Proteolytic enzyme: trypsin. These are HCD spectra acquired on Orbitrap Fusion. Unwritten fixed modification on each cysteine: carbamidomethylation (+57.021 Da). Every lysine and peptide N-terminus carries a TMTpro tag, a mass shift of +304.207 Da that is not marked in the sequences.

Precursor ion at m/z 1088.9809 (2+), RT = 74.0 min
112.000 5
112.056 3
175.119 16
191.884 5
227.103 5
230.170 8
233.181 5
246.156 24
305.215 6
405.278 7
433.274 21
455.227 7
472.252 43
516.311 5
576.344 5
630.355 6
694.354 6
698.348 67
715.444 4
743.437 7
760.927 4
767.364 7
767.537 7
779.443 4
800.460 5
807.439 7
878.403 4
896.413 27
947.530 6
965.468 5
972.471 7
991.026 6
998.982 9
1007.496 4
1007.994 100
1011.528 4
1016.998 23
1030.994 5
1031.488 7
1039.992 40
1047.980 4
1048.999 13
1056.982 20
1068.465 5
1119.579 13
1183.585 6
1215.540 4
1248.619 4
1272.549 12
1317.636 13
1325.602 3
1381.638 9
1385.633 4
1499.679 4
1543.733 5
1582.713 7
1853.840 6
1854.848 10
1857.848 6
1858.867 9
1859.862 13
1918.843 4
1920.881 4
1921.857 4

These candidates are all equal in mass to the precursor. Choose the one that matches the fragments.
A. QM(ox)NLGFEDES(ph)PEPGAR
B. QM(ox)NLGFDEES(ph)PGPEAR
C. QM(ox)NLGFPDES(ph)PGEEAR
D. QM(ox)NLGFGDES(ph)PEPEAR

QM(ox)NLGFGDES(ph)PEPEAR, option D.

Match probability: 99%
What each peak is:
- 175.119: y1
- 227.103: internal-PE
- 246.156: y2
- 305.215: whole tag
- 405.278: a1
- 433.274: b1
- 455.227: y4-NH3
- 472.252: y4
- 516.311: b2-CH4SO
- 630.355: b3-CH4SO
- 694.354: b3
- 698.348: y6
- 743.437: b4-CH4SO
- 767.364: y7-H3PO4
- 779.443: a4
- 800.460: b5-CH4SO
- 807.439: b4
- 896.413: y8-H3PO4
- 947.530: b6-CH4SO
- 1011.528: b6
- 1039.992: precursor-H3PO4++
- 1056.982: precursor-CH4SO++
- 1068.465: y10-H3PO4
- 1119.579: b8-CH4SO
- 1183.585: b8
- 1215.540: y11-H3PO4
- 1248.619: b9-CH4SO
- 1272.549: y12-H3PO4
- 1381.638: b10-H3PO4
- 1385.633: y13-H3PO4
- 1499.679: y14-H3PO4